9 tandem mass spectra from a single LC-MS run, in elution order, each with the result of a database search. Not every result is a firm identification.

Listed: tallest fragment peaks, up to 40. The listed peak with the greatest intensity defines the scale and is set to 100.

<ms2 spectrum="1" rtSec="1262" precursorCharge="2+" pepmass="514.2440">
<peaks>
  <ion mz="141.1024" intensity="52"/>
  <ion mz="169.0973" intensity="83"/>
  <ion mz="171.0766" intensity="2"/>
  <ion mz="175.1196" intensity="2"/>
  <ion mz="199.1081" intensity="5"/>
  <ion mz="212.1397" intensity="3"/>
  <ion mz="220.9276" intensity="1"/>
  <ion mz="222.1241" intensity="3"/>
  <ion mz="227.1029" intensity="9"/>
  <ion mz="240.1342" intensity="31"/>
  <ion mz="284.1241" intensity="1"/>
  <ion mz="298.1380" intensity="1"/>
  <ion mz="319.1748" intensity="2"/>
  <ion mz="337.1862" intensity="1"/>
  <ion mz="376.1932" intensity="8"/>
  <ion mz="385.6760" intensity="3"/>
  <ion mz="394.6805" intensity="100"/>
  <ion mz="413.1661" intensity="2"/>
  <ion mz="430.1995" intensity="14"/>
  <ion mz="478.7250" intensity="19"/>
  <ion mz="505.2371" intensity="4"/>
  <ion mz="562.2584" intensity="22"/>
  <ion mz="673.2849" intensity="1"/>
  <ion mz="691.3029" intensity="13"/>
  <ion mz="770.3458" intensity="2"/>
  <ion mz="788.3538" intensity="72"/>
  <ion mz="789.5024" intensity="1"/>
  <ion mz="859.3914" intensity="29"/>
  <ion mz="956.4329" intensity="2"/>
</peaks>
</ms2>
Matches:
  APAPEGEGGSR (99%)
Fragment assignments: 394.6805 y8++; 169.0973 b2; 788.3538 y8; 141.1024 a2; 240.1342 b3; 859.3914 y9; 562.2584 y6; 478.7250 y10++; 430.1995 y9++; 691.3029 y7; 227.1029 internal-PE; 376.1932 y4; 199.1081 internal-PE-CO; 505.2371 y5; 212.1397 a3; 385.6760 y8-H2O++; 222.1241 b3-H2O; 175.1196 y1; 770.3458 y8-H2O; 413.1661 internal-PEGE; 319.1748 y3; 337.1862 b4; 284.1241 internal-PEG; 673.2849 y7-H2O; 298.1380 internal-APE

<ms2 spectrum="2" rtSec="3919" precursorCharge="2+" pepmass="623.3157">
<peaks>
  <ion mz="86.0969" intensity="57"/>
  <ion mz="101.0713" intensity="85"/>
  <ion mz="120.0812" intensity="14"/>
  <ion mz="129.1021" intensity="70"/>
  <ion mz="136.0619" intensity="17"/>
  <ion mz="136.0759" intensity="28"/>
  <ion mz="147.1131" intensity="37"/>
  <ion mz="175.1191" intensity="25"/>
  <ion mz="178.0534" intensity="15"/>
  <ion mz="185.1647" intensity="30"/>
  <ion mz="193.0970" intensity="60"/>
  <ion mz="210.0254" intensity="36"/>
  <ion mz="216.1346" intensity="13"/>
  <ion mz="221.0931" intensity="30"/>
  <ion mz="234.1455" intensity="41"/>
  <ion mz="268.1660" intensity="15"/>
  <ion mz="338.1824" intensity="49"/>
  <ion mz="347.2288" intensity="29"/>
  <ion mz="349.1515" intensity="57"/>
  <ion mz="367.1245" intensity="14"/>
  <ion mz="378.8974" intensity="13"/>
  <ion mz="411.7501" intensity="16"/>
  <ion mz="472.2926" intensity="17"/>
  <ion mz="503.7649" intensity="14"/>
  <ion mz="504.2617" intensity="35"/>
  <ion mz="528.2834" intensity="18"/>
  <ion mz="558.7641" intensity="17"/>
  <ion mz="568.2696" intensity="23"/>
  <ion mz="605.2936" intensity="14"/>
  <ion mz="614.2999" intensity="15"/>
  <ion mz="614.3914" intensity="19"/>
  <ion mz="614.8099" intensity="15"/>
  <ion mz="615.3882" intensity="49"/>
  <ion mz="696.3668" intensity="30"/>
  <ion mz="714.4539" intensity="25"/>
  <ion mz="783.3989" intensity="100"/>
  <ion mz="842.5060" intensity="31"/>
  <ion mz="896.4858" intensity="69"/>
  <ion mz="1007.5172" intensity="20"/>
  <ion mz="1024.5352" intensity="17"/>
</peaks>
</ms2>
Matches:
  GYQLSKTEYR via the M+1 peak (90%)
Fragment assignments: 783.3989 y6; 101.0713 Imm-Q; 896.4858 y7; 193.0970 a2; 86.0969 Imm-L/I; 349.1515 b3; 338.1824 y2; 504.2617 y8-NH3++; 696.3668 y5; 221.0931 b2; 136.0759 Imm-Y; 175.1191 y1; 568.2696 y4; 1007.5172 y8-NH3; 1024.5352 y8; 614.2999 p-NH3++; 503.7649 y8-H2O++; 216.1346 internal-SK

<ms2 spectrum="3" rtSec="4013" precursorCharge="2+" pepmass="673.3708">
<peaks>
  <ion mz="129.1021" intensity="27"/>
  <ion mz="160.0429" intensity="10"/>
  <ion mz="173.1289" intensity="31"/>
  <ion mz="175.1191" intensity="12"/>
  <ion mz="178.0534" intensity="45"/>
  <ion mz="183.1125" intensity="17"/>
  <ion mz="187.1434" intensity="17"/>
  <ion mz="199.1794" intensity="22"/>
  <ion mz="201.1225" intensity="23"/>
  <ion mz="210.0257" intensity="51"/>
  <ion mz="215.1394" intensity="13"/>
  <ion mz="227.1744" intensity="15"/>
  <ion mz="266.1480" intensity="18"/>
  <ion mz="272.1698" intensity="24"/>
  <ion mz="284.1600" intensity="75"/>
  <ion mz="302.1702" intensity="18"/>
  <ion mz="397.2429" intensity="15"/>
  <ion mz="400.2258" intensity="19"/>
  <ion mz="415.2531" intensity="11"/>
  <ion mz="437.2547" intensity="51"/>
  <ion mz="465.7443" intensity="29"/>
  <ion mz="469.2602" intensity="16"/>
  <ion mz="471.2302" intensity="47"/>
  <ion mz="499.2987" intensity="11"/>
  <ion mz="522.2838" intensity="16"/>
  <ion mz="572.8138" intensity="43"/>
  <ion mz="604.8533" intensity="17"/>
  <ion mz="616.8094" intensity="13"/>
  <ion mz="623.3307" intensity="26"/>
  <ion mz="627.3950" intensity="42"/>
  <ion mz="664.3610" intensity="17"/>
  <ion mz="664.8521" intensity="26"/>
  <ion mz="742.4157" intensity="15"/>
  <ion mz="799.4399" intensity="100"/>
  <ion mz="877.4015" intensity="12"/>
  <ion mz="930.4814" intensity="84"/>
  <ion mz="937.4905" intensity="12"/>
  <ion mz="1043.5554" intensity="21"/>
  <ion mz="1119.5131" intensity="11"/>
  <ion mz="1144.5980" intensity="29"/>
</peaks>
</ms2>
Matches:
  VTTLMGDKVQPR via the M+1 peak (99%)
Fragment assignments: 799.4399 y7; 930.4814 y8; 284.1600 b3-H2O; 572.8138 y10++; 627.3950 y5; 173.1289 a2; 1144.5980 y10; 465.7443 y8++; 623.3307 y11++; 272.1698 y2; 201.1225 b2; 1043.5554 y9; 400.2258 y3; 302.1702 b3; 664.3610 p-NH3++; 187.1434 internal-TL-CO; 183.1125 b2-H2O; 522.2838 y9++; 742.4157 y6; 397.2429 b4-H2O; 215.1394 internal-TL; 175.1191 y1; 499.2987 y4; 415.2531 b4

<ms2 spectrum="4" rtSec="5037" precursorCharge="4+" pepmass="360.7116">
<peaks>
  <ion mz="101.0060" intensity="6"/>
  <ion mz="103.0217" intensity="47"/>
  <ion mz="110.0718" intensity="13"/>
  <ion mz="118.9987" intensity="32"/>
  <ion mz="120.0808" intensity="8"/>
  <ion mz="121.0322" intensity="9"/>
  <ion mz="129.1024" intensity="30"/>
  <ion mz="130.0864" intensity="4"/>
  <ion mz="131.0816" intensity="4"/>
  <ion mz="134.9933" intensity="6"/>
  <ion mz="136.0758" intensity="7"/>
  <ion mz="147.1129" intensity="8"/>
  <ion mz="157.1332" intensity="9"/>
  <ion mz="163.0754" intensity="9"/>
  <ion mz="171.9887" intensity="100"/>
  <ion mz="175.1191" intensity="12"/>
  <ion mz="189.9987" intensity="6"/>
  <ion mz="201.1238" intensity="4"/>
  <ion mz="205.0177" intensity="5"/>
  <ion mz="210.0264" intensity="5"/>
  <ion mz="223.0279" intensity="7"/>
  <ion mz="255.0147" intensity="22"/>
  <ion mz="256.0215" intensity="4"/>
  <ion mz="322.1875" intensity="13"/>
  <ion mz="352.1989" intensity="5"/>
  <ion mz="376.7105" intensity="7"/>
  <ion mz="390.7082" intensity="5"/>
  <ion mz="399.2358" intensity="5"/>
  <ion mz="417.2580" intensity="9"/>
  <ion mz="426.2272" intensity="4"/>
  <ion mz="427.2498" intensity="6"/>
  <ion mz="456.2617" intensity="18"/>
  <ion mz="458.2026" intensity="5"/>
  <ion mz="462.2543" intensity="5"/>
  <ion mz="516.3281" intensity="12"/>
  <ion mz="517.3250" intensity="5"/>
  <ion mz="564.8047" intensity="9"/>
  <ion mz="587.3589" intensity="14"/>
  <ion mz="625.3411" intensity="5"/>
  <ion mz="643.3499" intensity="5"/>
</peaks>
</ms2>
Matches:
  ASLRQGTHAVKNR via the M+2 peak (90%)
Fragment assignments: 456.2617 y12+++; 587.3589 y5; 110.0718 Imm-H; 516.3281 y4; 175.1191 y1; 417.2580 y3; 427.2498 y11+++; 426.2272 b8++; 131.0816 a2

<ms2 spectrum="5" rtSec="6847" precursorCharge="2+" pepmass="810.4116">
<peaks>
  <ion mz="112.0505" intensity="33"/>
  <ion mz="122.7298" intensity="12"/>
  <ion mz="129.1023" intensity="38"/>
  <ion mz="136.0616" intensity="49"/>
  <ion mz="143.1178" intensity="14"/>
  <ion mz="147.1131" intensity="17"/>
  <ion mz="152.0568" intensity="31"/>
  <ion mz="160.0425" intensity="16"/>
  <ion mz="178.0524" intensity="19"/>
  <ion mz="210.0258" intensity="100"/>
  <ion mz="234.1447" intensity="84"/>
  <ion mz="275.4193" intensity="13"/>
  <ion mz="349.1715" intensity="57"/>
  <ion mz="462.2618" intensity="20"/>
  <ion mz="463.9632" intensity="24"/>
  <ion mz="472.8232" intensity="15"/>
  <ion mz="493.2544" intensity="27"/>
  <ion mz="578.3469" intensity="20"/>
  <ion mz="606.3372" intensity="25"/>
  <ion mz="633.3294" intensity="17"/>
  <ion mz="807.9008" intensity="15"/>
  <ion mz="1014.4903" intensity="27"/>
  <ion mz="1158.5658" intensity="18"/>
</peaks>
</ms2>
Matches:
  ALGNHIYNQFIN(+0.98)SK (90%)
Fragment assignments: 234.1447 y2; 349.1715 y3; 129.1023 y1-H2O; 1014.4903 y8; 493.2544 b5; 606.3372 b6; 462.2618 y4; 1158.5658 b10; 147.1131 y1

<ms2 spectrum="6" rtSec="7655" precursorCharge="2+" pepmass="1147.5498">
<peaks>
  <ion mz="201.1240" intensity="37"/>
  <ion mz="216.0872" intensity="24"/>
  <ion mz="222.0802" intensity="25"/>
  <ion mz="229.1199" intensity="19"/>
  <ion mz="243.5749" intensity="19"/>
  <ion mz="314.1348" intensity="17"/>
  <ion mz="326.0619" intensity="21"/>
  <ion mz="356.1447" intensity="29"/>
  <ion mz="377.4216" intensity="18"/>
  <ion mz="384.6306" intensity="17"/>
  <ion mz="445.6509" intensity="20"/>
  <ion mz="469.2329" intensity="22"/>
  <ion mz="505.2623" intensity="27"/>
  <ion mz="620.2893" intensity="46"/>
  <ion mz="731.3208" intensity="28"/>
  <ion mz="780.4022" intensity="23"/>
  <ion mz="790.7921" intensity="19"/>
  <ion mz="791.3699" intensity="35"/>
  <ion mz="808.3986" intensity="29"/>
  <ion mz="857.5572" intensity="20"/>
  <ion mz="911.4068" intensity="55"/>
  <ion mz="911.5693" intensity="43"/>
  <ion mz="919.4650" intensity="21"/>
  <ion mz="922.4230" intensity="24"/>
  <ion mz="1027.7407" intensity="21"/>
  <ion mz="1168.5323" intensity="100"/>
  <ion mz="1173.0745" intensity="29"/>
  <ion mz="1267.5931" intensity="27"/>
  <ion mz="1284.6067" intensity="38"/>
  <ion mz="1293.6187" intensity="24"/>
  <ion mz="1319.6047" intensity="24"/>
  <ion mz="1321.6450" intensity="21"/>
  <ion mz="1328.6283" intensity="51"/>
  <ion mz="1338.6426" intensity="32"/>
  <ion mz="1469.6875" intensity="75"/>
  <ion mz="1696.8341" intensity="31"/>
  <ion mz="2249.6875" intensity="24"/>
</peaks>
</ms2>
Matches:
  ANLGNQNIMAVAWYQN(+0.98)SAEAK (90%)
Fragment assignments: 1168.5323 y10; 1469.6875 y13; 911.4068 y8; 620.2893 y6; 201.1240 y2-NH3; 1338.6426 y12; 808.3986 b8-NH3; 731.3208 y7-NH3; 505.2623 y5; 1267.5931 y11

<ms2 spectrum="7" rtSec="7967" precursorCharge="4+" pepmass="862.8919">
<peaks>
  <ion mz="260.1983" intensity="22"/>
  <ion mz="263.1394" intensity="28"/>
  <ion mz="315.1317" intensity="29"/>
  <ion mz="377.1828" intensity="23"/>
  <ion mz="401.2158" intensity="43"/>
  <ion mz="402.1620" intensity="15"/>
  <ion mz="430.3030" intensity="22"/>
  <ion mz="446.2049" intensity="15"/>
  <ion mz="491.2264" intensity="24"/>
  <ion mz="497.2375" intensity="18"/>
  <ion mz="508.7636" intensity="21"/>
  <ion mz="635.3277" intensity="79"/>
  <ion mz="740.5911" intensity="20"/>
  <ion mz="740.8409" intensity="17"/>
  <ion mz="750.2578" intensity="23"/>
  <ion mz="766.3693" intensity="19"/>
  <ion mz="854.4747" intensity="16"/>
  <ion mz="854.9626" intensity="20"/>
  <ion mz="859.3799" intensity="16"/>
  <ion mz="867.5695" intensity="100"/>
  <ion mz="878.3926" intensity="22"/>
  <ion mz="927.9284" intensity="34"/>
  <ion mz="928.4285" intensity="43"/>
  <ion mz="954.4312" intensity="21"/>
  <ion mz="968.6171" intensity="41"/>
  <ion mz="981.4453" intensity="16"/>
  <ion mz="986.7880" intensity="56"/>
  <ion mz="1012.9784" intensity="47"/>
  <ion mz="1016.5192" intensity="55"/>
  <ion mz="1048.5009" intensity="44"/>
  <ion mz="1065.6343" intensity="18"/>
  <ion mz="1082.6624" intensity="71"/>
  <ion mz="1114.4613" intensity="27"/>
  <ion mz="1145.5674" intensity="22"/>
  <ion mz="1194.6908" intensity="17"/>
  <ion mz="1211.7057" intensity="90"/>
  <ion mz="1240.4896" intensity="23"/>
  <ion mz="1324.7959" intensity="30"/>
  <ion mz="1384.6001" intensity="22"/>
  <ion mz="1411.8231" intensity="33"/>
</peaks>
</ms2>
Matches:
  YVNNPN(+0.98)GSYDDIAGIVNEKGNVC(+57.02)GMMPHPER (75%)
  YVNNPNGSYDDIAGIVNEKGNVC(+57.02)GMMPHPER via the M+1 peak (15%)
Deamidation and a 13C precursor both add about 1 Da.
Fragment assignments for the first candidate: 635.3277 y5; 986.7880 y27+++; 1012.9784 y18++; 1048.5009 y19++; 401.2158 y3; 928.4285 y16++ iso1; 927.9284 y16++; 263.1394 b2; 1114.4613 y9; 491.2264 b4; 377.1828 b3; 1240.4896 b11; 878.3926 y15++; 1384.6001 y12; 954.4312 y8; 766.3693 y6

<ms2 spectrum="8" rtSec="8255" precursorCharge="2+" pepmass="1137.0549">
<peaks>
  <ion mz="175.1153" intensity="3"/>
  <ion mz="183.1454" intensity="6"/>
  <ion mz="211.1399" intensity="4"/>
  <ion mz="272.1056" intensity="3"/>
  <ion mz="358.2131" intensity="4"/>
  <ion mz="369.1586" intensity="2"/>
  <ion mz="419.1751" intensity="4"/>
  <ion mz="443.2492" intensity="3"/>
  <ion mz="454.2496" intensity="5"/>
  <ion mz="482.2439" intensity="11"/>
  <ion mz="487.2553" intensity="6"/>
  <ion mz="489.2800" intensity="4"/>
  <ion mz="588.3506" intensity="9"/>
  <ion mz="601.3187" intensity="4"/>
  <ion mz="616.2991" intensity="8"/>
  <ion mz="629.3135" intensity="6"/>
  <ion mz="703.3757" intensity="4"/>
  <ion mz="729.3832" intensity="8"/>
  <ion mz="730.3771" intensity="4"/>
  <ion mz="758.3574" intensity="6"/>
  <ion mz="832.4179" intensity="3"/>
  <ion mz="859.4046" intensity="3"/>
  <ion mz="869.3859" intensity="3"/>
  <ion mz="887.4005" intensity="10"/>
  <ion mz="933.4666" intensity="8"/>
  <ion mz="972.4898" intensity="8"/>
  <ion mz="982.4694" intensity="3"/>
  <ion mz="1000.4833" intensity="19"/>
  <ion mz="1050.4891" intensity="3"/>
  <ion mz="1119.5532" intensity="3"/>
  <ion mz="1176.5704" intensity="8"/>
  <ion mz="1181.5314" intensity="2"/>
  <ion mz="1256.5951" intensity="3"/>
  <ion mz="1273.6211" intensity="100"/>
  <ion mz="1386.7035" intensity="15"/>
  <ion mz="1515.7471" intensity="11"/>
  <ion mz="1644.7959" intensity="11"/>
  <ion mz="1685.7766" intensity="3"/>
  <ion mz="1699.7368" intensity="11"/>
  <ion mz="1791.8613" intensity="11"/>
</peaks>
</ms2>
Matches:
  C(+39.99)KPIFEELPGWTEDVTNVR (75%)
  something unlisted (25%)
Fragment assignments: 1273.6211 y11; 1000.4833 b8; 1386.7035 y12; 1515.7471 y13; 1791.8613 y15; 482.2439 b4; 1644.7959 y14; 887.4005 b7; 588.3506 y5; 972.4898 a8; 616.2991 internal-PIFEE; 933.4666 y8; 1176.5704 y10; 729.3832 internal-PIFEEL; 487.2553 internal-PIFE; 758.3574 b6; 629.3135 b5; 454.2496 a4; 358.2131 internal-PIF; 601.3187 a5; 489.2800 y4; 703.3757 y6; 272.1056 b2; 869.3859 b7-H2O; 832.4179 y7; 982.4694 b8-H2O; 1256.5951 y11-NH3; 1119.5532 y9; 859.4046 a7; 369.1586 b3

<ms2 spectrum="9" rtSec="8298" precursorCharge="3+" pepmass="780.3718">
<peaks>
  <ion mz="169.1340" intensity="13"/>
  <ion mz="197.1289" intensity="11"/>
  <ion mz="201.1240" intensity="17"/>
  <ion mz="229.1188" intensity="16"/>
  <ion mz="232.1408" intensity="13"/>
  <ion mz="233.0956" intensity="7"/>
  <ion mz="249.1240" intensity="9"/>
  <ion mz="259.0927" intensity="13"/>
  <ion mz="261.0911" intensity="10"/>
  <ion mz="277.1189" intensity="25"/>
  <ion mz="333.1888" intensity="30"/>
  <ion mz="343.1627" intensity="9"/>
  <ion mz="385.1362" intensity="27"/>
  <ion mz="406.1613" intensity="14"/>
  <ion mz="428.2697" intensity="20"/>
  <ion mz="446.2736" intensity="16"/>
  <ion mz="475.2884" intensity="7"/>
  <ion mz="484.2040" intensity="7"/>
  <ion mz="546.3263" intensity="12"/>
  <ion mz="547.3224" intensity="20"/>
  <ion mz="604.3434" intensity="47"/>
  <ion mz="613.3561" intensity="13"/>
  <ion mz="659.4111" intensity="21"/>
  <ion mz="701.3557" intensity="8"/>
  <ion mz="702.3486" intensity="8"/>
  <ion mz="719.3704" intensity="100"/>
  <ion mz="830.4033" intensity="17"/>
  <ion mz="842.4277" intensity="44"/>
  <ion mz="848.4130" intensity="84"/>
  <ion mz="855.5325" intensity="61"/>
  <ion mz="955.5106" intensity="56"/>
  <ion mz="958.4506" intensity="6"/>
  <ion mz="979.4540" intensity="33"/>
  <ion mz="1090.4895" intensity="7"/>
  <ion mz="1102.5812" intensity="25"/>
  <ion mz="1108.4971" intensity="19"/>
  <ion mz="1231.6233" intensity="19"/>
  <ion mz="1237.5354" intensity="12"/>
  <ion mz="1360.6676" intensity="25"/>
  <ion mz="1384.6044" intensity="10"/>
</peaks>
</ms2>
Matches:
  KLEEINDIFEEMEN(+0.98)GTITGR (99%)
Fragment assignments: 719.3704 y7; 848.4130 y8; 955.5106 b8; 604.3434 y6; 842.4277 b7; 979.4540 y9; 333.1888 y3; 1360.6676 b11; 1102.5812 b9; 277.1189 internal-FE; 547.3224 y5; 1108.4971 y10; 1231.6233 b10; 201.1240 internal-DI-CO; 830.4033 y8-H2O; 229.1188 internal-DI; 446.2736 y4; 406.1613 internal-FEE; 232.1408 y2; 259.0927 internal-EE; 613.3561 b5; 1237.5354 y11; 261.0911 internal-EM; 1384.6044 y12; 343.1627 internal-IND; 249.1240 internal-FE-CO; 701.3557 y7-H2O; 702.3486 y7-NH3; 233.0956 internal-EM-CO; 1090.4895 y10-H2O

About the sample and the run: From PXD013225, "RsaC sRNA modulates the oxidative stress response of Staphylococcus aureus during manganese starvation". Taxonomy: Staphylococcus aureus. Conditions of this sample: material: cytoplasmic proteins; method: label-free nanoLC-MS/MS. Enzyme used for proteolysis: trypsin.